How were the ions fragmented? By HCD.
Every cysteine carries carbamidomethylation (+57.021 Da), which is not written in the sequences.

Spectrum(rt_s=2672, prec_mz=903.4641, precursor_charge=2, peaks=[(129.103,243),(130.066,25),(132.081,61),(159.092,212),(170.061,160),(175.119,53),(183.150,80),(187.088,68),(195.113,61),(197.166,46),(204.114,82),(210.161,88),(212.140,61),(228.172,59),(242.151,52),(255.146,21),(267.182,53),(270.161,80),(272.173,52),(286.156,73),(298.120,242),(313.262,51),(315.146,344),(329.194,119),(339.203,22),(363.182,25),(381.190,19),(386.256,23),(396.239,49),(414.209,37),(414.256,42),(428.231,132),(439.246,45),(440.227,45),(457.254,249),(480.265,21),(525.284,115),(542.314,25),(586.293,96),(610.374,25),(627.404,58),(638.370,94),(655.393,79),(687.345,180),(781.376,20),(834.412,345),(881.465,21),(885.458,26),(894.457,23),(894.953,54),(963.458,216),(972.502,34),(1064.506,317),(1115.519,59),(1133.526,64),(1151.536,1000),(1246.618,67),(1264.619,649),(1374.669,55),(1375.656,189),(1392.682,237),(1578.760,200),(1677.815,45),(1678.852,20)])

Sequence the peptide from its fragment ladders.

The precursor at m/z 903.4641 with charge 2+ has a neutral mass of 1804.914 Da.

y ions read from the C-terminal end; the starting point is water plus a proton (19.018):
y1 175.119: +156.101 = R
y2 272.173: +97.054 = P
y3 329.194: +57.021 = G
y4 457.254: +128.060 = Q
y5 586.293: +129.039 = E
y6 687.345: +101.052 = T
y7 834.412: +147.067 = F
y8 963.458: +129.046 = E
y9 1064.506: +101.048 = T
y10 1151.536: +87.030 = S
y11 1264.619: +113.083 = L/I
y12 1392.682: +128.063 = Q
y13 1578.760: +186.078 = W
y14 1677.815: +99.055 = V
End of the y ladder to MH+: 128.11 = K

b series, read from the N-terminus, beginning at a proton (1.007):
b2 228.172: +227.165 = a gap that could be K + V
b3 414.256: +186.084 = W
b4 542.314: +128.058 = Q
b5 655.393: +113.079 = L/I

The peptide KVWQLSTEFTEQGPR is the match, with a theoretical mass of 1804.911 Da. Note that the steps do not separate L from I.

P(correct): 99%
Identified fragments:
- 175.12: y1
- 272.17: y2
- 329.19: y3
- 457.25: y4
- 586.29: y5
- 687.35: y6
- 834.41: y7
- 963.46: y8
- 1064.51: y9
- 1151.54: y10
- 1264.62: y11
- 1392.68: y12
- 1578.76: y13
- 1677.82: y14
- 228.17: b2
- 414.26: b3
- 542.31: b4
- 655.39: b5
- 255.15: y2-NH3
- 439.25: y4-H2O
- 440.23: y4-NH3
- 1133.53: y10-H2O
- 1246.62: y11-H2O
- 1374.67: y12-H2O
- 1375.66: y12-NH3
- 781.38: y13-NH3++
- 210.16: b2-H2O
- 396.24: b3-H2O
- 525.28: b4-NH3
- 638.37: b5-NH3
- 386.26: a3
- 627.40: a5
- 894.46: prec-H2O++
- 894.95: prec-NH3++
- 242.15: QL internal
- 286.16: VW internal
- 315.15: WQ internal
- 428.23: WQL internal
- 159.09: imm(W)